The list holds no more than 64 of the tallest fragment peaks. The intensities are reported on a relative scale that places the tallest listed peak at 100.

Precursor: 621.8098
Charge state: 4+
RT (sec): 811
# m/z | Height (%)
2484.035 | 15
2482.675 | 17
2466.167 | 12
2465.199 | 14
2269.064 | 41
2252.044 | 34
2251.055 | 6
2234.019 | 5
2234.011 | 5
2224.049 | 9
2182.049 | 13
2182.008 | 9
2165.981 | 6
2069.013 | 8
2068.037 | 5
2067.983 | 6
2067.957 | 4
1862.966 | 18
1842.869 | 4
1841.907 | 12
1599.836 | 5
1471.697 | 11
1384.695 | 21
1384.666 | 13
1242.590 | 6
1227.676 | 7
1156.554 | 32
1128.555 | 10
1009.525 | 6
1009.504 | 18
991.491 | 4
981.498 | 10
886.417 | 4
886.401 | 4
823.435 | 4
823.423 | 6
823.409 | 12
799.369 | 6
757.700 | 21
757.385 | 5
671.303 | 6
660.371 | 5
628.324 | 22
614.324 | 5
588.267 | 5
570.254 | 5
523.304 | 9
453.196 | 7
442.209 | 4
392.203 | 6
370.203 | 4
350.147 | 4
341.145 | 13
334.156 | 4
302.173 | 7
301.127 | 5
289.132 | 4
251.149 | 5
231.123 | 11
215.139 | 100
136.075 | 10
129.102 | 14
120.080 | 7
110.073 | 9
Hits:
1. GSKHLHYWFVESQKDPENSPV | 99%
Elemental formula: C113H162N30O34
Intensity explained: 51%
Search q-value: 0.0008
Protein's organism: Homo sapiens
Residues the ladder does not order: G1-L5, Q13-D15, P16-E17, P20-V21
Ions assigned:
110.073,immonium H
120.080,immonium F
136.075,immonium Y
215.139,y2
251.149,int HL
301.127,int HY
302.173,y3
334.156,int WF
341.145,int PEN
350.147,int YW
392.203,b4-H2O
523.304,b5
570.254,b9-NH3²⁺
628.324,b10²⁺
660.371,b6
757.385,b19³⁺
823.423,b7
981.498,a8
991.491,b8-H2O
1009.504,b8
1156.554,b9
1242.590,precursor²⁺
1384.666,b11
1471.697,b12
1842.869,b15
2069.013,b17
2165.981,b18-NH3
2252.044,b19-H2O

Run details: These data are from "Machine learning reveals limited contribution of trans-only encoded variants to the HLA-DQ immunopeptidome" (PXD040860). Organism(s): Homo sapiens. The sample: run type: fraction series; strain: IHW09061; material: HLA-homozygous B lymphoblastoid cells; medium: RPMI with 15% fetal bovine serum and sodium pyruvate; extract: HLA-DQ-bound peptides (SPVL3 antibody affinity eluate); fraction: RP-HPLC fraction 21. The workflow contained no protease digestion step. Instrument used: TripleTOF 5600.